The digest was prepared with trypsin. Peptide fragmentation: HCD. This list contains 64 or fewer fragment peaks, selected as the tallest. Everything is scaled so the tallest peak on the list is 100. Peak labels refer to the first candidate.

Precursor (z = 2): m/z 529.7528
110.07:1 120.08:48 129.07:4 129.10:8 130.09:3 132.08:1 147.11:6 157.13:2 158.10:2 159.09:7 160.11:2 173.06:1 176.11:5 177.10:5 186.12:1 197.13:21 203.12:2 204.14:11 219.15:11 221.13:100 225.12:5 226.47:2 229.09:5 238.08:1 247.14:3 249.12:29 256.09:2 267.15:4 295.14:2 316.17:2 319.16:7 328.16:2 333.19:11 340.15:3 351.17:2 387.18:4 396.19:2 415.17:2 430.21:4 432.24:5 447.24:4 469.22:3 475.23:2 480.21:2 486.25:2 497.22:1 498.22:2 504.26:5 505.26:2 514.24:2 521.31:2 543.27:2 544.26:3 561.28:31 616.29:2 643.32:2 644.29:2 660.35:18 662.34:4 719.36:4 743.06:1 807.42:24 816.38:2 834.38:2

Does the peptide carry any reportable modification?
Yes. Modification entry: cyclisation to pyroglutamate on the N-terminus.

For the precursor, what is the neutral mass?
Take the m/z, subtract 1.00728, multiply what remains by 2, and you get 1057.491 Da.

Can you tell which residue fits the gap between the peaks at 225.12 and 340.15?
Between the peaks lies a gap of 115.03, matching aspartate (D), for which the residue mass is 115.03.

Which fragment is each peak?
147.11 = y(1)+ +K; 204.14 = y(2)+ +G; 319.16 = y(3)+ +D; 432.24 = y(4)+ +L; 561.28 = y(5)+ +E; 662.34 = y(6)+ +T; 719.36 = y(7)+ +G; 834.38 = y(8)+ +D; 225.12 = b(2)+ +(-17.03)-QI; 340.15 = b(3)+ +D; 498.22 = b(5)+ +GT; 129.10 = y(1)-H2O+; 130.09 = y(1)-NH3+; 186.12 = y(2)-H2O+; 543.27 = y(5)-H2O+; 544.26 = y(5)-NH3+; 351.17 = y(7)-H2O++; 816.38 = y(8)-H2O+; 480.21 = b(5)-H2O+; 197.13 = a(2)+

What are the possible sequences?
(-17.03)-QIDGTELDGK
Match probability: 0.99

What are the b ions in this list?
b2, b3 and b5.

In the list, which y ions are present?
y1, y2, y3, y4, y5, y6, y7 and y8.

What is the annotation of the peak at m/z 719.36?
At m/z 719.36: y(7)+, corresponding to the last 7 residues (GTELDGK), charge 1+.